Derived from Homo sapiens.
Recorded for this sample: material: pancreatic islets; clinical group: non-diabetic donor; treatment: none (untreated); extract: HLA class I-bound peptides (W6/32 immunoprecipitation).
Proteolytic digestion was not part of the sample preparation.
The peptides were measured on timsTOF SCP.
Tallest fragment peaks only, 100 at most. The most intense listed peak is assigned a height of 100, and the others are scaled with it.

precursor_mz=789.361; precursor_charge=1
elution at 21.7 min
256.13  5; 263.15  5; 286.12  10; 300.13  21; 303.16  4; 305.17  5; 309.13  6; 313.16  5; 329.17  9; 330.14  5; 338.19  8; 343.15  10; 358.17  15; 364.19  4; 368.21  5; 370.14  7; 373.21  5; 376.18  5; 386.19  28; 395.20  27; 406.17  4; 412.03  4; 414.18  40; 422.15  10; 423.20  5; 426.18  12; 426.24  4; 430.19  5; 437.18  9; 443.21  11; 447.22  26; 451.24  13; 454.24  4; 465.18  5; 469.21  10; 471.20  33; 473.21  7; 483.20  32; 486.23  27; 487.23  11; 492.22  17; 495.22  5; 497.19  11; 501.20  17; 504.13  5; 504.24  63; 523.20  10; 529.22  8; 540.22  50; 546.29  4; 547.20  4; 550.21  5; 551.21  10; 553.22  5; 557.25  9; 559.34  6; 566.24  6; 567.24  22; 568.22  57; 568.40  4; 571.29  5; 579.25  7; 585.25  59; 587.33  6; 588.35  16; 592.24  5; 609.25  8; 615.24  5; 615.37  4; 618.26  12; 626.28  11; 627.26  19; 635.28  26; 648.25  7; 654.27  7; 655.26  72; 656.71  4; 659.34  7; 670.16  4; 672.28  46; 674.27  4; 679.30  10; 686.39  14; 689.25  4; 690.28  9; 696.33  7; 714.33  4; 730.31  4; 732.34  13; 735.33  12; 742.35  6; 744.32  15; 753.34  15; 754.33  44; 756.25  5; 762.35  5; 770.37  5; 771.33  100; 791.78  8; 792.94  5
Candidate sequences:
* GPMGAGNSV, probability 99%
Mods: none | Molecular formula: C31H52N10O12S | Bonds covered: 8 of 8 | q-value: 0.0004 | Protein's organism: Homo sapiens | Order not fixed by the main ion series: none
Peak identities: b8-17 = 655.26 | y6 = 504.24 | b7 = 585.25 | b7-17 = 568.22 | b8 = 672.28 | b5 = 414.18 | b6 = 471.20 | a5 = 386.19 | y6-18 = 486.23 | y5 = 447.22 | y7 = 635.28 | b7-18 = 567.24 | int(GAGN) = 300.13 | y4-18 = 358.17 | y8 = 732.34 | y7-17 = 618.26 | a6 = 443.21 | y6-17 = 487.23 | b3 = 286.12 | b4 = 343.15 | a7 = 557.25 | b8-18 = 654.27 | y4 = 376.18 | int(AGNS) = 330.14 | y8-18 = 714.33